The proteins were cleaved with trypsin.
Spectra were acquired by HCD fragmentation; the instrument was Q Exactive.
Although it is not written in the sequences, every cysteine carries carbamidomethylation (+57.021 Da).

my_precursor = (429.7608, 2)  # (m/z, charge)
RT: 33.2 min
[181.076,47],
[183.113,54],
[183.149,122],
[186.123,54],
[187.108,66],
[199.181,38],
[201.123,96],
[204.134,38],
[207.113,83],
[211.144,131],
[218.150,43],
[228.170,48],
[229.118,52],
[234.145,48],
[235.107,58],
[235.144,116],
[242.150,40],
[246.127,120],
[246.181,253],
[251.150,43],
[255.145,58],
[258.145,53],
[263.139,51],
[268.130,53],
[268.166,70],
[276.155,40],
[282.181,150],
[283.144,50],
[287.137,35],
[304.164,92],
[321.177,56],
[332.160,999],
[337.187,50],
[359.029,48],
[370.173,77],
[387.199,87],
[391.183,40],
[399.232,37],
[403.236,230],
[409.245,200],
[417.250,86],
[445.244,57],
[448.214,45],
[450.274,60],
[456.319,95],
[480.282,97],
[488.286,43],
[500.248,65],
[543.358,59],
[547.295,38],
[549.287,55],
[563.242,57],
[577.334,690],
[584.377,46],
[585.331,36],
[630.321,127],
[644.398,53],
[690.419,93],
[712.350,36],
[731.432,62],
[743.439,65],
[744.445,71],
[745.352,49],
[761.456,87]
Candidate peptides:
1) PAIPAYVK	99%
Molecular formula: C42H67N9O10
Mass error: +6.9 ppm
Matched intensity: 44%
Cleavages seen: 6 of 7
Order not fixed by the main ion series: V7-K8
Marked peaks:
mz,ion
332.160,internal PAY
577.334,y5
246.181,y2
409.245,y3
282.181,b3
480.282,y4
690.419,y6
761.456,y7
450.274,b5
445.244,internal IPAY
228.170,y2-H2O